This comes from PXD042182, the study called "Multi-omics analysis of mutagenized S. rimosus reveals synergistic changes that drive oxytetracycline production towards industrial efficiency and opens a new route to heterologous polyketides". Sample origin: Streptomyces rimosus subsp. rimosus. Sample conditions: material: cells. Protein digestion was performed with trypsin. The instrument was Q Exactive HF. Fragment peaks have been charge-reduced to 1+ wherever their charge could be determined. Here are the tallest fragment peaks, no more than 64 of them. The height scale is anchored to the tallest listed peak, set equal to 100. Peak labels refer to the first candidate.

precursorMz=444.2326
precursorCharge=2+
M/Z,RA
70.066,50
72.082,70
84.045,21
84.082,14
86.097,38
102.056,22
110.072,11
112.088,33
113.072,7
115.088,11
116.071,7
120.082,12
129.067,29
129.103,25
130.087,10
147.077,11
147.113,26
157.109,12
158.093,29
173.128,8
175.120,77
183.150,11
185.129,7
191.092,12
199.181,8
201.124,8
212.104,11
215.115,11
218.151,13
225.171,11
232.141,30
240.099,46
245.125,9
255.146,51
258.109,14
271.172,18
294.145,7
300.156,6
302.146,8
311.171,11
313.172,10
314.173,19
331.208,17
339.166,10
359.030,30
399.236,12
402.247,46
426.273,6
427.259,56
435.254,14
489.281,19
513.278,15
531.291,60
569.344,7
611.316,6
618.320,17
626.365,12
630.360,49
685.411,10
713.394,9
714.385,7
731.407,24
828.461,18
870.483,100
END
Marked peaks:
ion	m/z
y1	175.120
y2	232.141
y3	331.208
y4	402.247
y5	531.291
y6	630.360
b2	258.109
y1-H2O	157.109
y1-NH3	158.093
y2-NH3	215.115
y5-H2O	513.278
b2-H2O	240.099
b3-H2O	339.166
a1	102.056
int. VEA	300.156
immonium V	72.082
immonium E-H2O	84.045
immonium R-NH3	112.088
Matches: {"EQVEAVGR": "99%"}
Modifications: none | Chemical formula: C36H62N12O14 | Monoisotopic mass: 886.4508 Da | Error: -0.2 ppm | Intensity explained: 41% | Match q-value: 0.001 | Protein match: Aminotransferase (SRIMR7_22210, A0ABY3Z8T3) | Residues: 199-206 | Organism: Streptomyces rimosus | Precursor neutral mass: 886.451 Da | Residues whose order the peaks leave open: E1-Q2